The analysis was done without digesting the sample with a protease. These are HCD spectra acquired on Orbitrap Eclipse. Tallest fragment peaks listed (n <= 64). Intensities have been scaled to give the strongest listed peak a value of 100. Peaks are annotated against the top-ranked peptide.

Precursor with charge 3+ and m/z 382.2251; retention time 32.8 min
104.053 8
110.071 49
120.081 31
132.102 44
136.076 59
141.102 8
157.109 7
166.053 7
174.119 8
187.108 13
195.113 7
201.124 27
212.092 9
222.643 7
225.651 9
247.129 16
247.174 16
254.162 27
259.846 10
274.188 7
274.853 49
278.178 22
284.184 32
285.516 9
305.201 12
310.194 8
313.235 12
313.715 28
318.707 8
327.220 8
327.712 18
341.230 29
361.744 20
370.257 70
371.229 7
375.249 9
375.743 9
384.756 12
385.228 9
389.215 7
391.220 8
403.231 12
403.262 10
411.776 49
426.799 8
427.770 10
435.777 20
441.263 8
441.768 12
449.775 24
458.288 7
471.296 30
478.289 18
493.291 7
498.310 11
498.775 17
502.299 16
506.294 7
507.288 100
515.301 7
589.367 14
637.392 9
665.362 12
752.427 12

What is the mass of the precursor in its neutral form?
The value is 1143.653 Da, the product of (m/z − 1.00728) and 3.

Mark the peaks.
104.053 (Imm-M), 132.102 (y(1)), 247.129 (y(2)), 278.178 (b(4)^2), 318.707 (b(5)-H2O^2), 327.712 (b(5)^2), 375.249 (b(6)-H2O^2), 375.743 (b(6)-NH3^2), 441.263 (b(7)-NH3^2), 449.775 (b(7)^2), 498.775 (b(8)-NH3^2), 507.288 (b(8)^2), 637.392 (b(5)-NH3)

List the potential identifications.
RNRKVIMDL [confident, 98%]